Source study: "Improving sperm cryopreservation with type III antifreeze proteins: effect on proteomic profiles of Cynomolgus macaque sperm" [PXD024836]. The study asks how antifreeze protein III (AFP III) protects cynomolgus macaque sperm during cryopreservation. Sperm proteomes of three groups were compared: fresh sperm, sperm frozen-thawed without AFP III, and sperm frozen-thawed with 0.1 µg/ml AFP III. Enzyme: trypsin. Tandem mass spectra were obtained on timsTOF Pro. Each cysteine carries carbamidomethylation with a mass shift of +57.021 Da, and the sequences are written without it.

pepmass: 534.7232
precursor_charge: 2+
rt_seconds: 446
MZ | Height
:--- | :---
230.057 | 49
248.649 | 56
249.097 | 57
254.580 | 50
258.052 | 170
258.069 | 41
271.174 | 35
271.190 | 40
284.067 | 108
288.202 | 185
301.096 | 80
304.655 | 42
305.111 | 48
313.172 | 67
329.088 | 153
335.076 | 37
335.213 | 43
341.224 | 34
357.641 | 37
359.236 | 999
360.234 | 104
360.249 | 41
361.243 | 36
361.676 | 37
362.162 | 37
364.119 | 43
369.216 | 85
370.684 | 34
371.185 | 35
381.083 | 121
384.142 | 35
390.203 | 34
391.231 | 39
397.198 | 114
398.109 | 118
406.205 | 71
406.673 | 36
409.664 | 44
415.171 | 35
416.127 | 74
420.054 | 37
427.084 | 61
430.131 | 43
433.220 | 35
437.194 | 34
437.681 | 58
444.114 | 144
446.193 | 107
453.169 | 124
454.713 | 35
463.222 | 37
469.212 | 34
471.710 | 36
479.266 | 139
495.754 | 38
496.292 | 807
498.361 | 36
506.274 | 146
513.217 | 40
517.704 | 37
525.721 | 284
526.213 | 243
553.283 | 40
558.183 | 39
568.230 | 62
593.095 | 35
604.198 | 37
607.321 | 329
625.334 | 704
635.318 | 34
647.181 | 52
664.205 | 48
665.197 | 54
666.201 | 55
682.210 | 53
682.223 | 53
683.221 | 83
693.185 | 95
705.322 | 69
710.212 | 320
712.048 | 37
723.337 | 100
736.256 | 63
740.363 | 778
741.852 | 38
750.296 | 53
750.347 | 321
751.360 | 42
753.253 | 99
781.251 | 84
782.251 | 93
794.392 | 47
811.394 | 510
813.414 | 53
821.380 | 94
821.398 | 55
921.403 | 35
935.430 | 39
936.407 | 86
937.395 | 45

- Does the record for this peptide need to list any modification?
  Yes. On the peptide: ammonia loss on N2.

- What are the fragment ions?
  288.20  y2 +IR
359.24  y3 +A
496.29  y4 +H
248.65  y4^2+
625.33  y5 +E
313.17  y5^2+
740.36  y6 +D
370.68  y6^2+
811.39  y7 +A
406.21  y7^2+
454.71  y8^2+ +N(-17.03)
258.05  b2 +CN(-17.03)
329.09  b3 +A
444.11  b4 +D
710.21  b6 +EH
781.25  b7 +A
271.17  y2-NH3
341.22  y3-H2O
479.27  y4-NH3
607.32  y5-H2O
304.66  y5-NH3^2+
723.34  y6-NH3
361.68  y6-H2O^2+
397.20  y7-H2O^2+
446.19  y8-NH3^2+
427.08  b4-NH3
693.19  b6-NH3
230.06  a2
301.10  a3
682.22  a6
753.25  a7
525.72  precursor-H2O^2+
526.21  precursor-NH3^2+
453.17  internal ADEH

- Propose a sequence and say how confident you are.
  CN(-17.03)ADEHAIR (fairly confident, 90%)